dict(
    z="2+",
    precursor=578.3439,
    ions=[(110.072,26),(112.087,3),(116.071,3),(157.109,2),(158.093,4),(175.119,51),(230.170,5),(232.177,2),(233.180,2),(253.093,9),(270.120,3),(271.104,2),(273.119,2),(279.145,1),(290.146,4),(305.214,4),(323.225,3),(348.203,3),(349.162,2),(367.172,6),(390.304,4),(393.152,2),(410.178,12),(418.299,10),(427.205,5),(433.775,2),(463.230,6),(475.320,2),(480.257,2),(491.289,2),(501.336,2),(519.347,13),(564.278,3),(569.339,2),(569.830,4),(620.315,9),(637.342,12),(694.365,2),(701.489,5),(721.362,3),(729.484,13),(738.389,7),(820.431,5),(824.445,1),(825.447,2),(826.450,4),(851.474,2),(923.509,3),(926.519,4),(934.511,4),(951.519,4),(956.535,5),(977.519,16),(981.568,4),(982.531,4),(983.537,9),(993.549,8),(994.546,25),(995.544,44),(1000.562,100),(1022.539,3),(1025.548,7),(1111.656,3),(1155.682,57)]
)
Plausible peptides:
- (+304.21)-LTPIHDR, probability 0.98
Modified residues: a TMTpro tag on the N-terminus
Chemical formula: C45[13C]7H87N13[15N]2O14
Share of listed intensity explained: 47%
Source protein: Proteasome subunit beta type-6 (PSMB6, P28072)
Protein positions: 68-74
Organism: Homo sapiens
Neutral mass: 1154.673 Da
Residues the ladder does not order: P3-I4
Fragment assignments: 110.072 is H immonium, 112.087 is R-NH3 immonium, 157.109 is y1-H2O, 158.093 is y1-NH3, 175.119 is y1, 273.119 is y2-NH3, 290.146 is y2, 305.214 is tag ion, 348.203 is int. PIH, 390.304 is a1, 410.178 is y3-NH3, 418.299 is b1, 427.205 is y3, 433.775 is b5²⁺, 463.230 is int. PIHD, 491.289 is b6²⁺, 501.336 is b2-H2O, 519.347 is b2, 569.339 is p-H2O²⁺, 569.830 is p-NH3²⁺, 620.315 is y5-NH3, 637.342 is y5, 701.489 is a4, 721.362 is y6-NH3, 729.484 is b4, 738.389 is y6, 981.568 is b6, 1155.682 is p

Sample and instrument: The sample derives from Homo sapiens. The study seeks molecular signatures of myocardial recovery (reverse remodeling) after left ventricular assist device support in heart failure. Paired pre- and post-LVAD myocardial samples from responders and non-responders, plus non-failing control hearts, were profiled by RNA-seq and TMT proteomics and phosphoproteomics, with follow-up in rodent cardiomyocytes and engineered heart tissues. The digesting enzyme was trypsin. Acquisition was done on Q Exactive HF-X. Fragment m/z values are singly charged equivalents where a charge could be assigned, and as recorded otherwise.